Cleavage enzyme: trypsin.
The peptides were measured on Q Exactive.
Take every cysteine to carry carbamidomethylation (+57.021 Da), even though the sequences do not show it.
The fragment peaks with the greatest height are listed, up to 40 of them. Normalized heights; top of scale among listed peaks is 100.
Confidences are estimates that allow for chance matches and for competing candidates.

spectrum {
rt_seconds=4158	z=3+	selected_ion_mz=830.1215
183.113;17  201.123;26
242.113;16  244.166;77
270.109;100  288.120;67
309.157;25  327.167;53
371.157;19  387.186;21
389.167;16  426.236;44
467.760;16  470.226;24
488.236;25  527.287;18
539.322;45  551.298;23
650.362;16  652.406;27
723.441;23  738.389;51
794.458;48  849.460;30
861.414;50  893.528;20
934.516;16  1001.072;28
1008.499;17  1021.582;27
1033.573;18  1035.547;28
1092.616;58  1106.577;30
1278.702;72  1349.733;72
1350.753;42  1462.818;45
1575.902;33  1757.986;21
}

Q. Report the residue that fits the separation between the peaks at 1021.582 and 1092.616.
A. A residue mass of 71.037, that of alanine (A), matches the observed gap of 71.034.

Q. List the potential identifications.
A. GTEVTPTQVLLAWAQVGGHSVIPK
Conf.: 0.99

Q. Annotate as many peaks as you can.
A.
183.113  int VT-H2O
201.123  int VT
244.166  y2
270.109  b3-H2O
288.120  b3
309.157  int PTQ-H2O
327.167  int PTQ
387.186  b4
426.236  int PTQV
470.226  b5-H2O
488.236  b5
539.322  int PTQVL
652.406  int PTQVLL
794.458  y8
893.528  y9
1001.072  y19 2+
1021.582  y10
1092.616  y11
1278.702  y12
1349.733  y13
1462.818  y14
1575.902  y15

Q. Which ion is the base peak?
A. For m/z 270.109, the assignment is b3-H2O: the first 3 residues (GTE), charge 1+ after loss of water.

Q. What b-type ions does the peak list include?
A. b3, b4 and b5.